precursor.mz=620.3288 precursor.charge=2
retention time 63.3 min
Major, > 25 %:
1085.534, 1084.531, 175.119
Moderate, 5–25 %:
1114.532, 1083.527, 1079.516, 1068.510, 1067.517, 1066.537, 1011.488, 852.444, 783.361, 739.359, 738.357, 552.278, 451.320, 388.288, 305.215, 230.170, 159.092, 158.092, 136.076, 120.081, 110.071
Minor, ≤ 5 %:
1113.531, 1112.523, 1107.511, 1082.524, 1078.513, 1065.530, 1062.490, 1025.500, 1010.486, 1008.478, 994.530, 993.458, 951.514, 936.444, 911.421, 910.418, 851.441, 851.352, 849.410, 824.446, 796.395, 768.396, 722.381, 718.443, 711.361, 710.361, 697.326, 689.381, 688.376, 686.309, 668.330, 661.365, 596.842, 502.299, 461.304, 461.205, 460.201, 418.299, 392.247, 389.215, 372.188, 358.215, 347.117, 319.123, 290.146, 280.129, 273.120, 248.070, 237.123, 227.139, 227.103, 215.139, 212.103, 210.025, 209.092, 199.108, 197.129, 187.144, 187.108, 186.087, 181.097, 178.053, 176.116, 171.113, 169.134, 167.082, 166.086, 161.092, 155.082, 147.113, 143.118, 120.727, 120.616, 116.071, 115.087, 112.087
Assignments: {"Imm-R-NH3": 112.09, "y1-NH3": 158.09, "Imm-W": 159.09, "y1": 175.12, "y2-NH3": 273.12, "y2": 290.15, "tag ion": 305.22, "y3-NH3": 372.19, "y3": 389.22, "b1": 392.25, "y4": 502.30, "b2": 552.28, "y5": 688.38, "a3": 710.36, "b3": 738.36, "b4": 851.44, "b6": 1065.53}
First choice: (tmtpro)-SC(cam)WLVDR
Estimated probability: 0.99
Next best: none found
Modifications: a TMTpro tag on the N-terminus and carbamidomethylation on C2
Formula: C48[13C]7H87N13[15N]2O15S
Monoisotopic mass: 1238.6402 Da
Share of listed intensity explained: 20%
Backbone bonds with an ion: 6 of 6
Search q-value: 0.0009
Protein's organism: Mus musculus
Measured neutral mass: 1238.643 Da

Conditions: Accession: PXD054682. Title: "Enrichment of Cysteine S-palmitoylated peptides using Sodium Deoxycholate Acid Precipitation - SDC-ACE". The study covers Acyrthosiphon pisum and Mus musculus. Experimental condition: material: tissue membrane protein fraction (pooled TMT mix of six tissues); tmt channels: kidney, heart, brain, liver, brown adipose tissue, white adipose tissue (2 replicates each), tissue mixture; extract: SDC-ACE enriched de-palmitoylated peptides; method: TMTpro labelling, high pH RP fractionation, Orbitrap Exploris 480, HCD; fraction: high pH fraction 04. For digestion, trypsin was used. Fragmented by HCD.